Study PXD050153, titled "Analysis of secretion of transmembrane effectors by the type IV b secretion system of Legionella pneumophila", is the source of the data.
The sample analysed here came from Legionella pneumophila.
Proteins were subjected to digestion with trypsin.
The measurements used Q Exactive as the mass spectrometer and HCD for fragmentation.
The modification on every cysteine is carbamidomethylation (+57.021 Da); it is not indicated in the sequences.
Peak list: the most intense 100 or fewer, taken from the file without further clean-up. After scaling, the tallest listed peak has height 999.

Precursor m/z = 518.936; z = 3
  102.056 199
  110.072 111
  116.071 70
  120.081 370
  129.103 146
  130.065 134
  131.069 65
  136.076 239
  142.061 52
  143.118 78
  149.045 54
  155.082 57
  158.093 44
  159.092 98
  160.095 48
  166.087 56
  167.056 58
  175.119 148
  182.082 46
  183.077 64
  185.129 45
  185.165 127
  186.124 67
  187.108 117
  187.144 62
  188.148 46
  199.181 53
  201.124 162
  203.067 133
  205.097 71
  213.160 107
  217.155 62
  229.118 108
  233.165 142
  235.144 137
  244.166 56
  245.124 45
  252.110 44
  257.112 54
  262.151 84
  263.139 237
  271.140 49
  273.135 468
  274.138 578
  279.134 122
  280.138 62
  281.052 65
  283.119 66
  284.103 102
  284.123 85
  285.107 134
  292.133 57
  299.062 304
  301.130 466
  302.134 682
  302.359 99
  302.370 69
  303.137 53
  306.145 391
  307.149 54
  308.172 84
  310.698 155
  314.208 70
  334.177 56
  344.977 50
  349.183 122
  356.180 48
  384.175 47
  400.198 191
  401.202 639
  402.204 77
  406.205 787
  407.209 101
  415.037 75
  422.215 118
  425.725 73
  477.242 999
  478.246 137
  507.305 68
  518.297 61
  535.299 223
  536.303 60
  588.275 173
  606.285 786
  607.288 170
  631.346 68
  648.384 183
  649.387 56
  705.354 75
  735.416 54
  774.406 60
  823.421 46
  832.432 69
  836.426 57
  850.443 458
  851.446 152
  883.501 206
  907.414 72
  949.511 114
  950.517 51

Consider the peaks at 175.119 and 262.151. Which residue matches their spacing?
The match is serine (S): gap 87.032, residue mass 87.032.

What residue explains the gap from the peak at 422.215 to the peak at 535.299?
That is a gap of 113.084, so it matches leucine or isoleucine (L/I) (residue mass 113.084).

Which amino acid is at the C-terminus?
The residue is arginine (R).

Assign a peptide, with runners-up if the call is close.
GLHNLLSDVEAGSSR
Certainty: 0.99

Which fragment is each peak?
175.119 [y1 +R] | 262.151 [y2 +S] | 349.183 [y3 +S] | 406.205 [y4 +G] | 477.242 [y5 +A] | 606.285 [y6 +E] | 705.354 [y7 +V] | 907.414 [y9 +SD] | 308.172 [b3 +GLH] | 422.215 [b4 +N] | 535.299 [b5 +L] | 648.384 [b6 +L] | 735.416 [b7 +S] | 850.443 [b8 +D] | 425.725 [b8(2+)] | 949.511 [b9 +V] | 158.093 [y1-NH3] | 245.124 [y2-NH3] | 588.275 [y6-H2O] | 832.432 [b8-H2O] | 143.118 [a2] | 507.305 [a5] | 284.123 [int(SDV-H2O)] | 302.134 [int(SDV)] | 314.208 [int(LLS)] | 102.056 [Imm-E] | 110.072 [Imm-H] | 303.137 [int(SDV) M+1] | 407.209 [y4 M+1] | 478.246 [y5 M+1] | 536.303 [b5 M+1] | 607.288 [y6 M+1] | 649.387 [b6 M+1] | 851.446 [b8 M+1] | 950.517 [b9 M+1]

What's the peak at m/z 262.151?
The peak at m/z 262.151 belongs to y2, i.e. the last 2 residues (SR), charge 1+.

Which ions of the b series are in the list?
b3, b4, b5, b6, b7, b8 and b9.